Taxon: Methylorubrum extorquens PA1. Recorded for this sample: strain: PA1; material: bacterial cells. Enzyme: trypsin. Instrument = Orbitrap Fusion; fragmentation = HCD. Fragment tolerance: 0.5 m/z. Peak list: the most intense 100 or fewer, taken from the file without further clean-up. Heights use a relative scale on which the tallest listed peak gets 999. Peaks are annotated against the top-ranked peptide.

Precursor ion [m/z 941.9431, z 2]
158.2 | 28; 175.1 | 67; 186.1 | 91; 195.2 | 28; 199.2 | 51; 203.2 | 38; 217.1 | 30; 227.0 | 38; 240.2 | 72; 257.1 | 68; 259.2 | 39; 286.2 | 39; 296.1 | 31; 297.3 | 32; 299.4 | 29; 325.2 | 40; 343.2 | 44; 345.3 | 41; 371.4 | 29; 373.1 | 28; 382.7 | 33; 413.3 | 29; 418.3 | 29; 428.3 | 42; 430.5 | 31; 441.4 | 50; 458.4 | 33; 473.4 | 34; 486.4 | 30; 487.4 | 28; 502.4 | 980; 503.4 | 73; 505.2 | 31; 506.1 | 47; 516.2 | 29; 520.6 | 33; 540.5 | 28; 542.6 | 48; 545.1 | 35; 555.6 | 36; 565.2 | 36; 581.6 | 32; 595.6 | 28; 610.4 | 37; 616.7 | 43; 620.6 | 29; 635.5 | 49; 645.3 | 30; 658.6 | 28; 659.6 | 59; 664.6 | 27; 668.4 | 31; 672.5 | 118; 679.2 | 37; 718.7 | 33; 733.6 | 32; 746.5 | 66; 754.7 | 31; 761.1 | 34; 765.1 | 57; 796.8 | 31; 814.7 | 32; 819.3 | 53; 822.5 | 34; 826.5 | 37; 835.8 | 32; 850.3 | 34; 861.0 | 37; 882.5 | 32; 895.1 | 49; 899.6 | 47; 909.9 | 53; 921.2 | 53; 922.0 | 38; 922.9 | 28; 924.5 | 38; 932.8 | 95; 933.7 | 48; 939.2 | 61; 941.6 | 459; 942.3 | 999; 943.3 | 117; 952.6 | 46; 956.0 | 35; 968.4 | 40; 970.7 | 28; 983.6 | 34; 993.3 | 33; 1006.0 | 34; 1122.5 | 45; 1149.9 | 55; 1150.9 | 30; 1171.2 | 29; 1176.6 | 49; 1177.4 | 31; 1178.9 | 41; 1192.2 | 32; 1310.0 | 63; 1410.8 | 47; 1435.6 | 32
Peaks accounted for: {"175.1": "y1", "240.2": "b3-H2O", "345.3": "b4", "473.4": "b5", "502.4": "y4", "503.4": "y4 iso1", "672.5": "y6", "1410.8": "y12"}
Call: VSASQTC[+57.0215]GC[+57.0215]LFGIPTER
How sure: 0.99
Other contenders: -
Modified residues: carbamidomethylation on C7 and carbamidomethylation on C9
Elemental formula: C78H127N23O27S2
Theoretical neutral mass: 1881.8713 Da
Precursor error: +0.2 ppm
Matched intensity: 22%
Stretches of unproven order: V1-S4, T6-F11, G12-I13, P14-E16